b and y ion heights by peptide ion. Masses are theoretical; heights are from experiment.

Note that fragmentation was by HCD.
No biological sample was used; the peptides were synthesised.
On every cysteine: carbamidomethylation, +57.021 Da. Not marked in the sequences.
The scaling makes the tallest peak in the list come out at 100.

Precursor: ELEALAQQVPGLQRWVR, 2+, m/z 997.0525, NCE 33
175.1190 [67][y1] 372.1765 [33][b3] 443.2137 [33][b4] 627.3348 [17][b6] 719.4073 [17][y12^2]
811.4679 [100][y14^2] 932.5312 [33][y16^2] 1011.5847 [50][y8]

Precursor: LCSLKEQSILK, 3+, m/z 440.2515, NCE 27
147.1128 [13][y1] 260.1969 [9][y2] 274.1220 [12][b2] 361.1540 [4][b3] 423.2582 [18][y7^2]
460.3130 [4][y4] 473.7368 [1][b8^2] 474.2381 [1][b4] 479.8002 [7][y8^2] 523.3162 [63][y9^2]
588.3715 [4][y5] 603.3315 [100][y10^2] 717.4141 [16][y6] 731.3756 [1][b6] 845.5091 [11][y7]
946.4662 [5][b8] 958.5931 [2][y8] 1059.5503 [3][b9]

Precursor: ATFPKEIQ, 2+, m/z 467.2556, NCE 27
147.0764 [21][y1] 173.0921 [19][b2] 260.1605 [2][y2] 307.6790 [8][y5^2] 381.2133 [27][y6^2]
417.2133 [2][b4] 517.2980 [6][y4] 614.3508 [100][y5] 674.3508 [9][b6] 761.4192 [43][y6]
787.4349 [10][b7] 862.4669 [3][y7]

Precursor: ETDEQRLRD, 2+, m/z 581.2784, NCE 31
231.0975 [10][b2] 290.1459 [10][y2] 344.1985 [53][y5^2] 403.2299 [16][y3] 408.7198 [100][y6^2]
466.2332 [12][y7^2] 514.7596 [49][b8^2] 516.7571 [64][y8^2]

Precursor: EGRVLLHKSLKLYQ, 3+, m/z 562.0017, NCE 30
147.0764 [100][y1] 310.1397 [35][y2] 343.1725 [5][b3] 403.2376 [28][b7^2] 423.2238 [4][y3]
440.2686 [25][y7^2] 467.2851 [90][b8^2] 508.7980 [23][y8^2] 510.8011 [13][b9^2] 551.3188 [5][y4]
555.3250 [14][b5] 567.3431 [8][b10^2] 631.3906 [28][b11^2] 664.4028 [6][y5] 668.4090 [62][b6]
687.9326 [40][b12^2] 751.4349 [48][y6] 769.4643 [56][b13^2] 805.4679 [44][b7] 879.5298 [30][y7]

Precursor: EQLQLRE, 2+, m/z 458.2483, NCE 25
148.0604 [6][y1] 258.1085 [24][b2] 273.1557 [3][y4^2] 304.1616 [48][y2] 329.6978 [18][y5^2]
371.1925 [4][b3] 384.7218 [8][b6^2] 393.7271 [2][y6^2] 417.2456 [79][y3] 545.3042 [94][y4]
658.3882 [100][y5] 768.4363 [1][b6] 786.4468 [2][y6]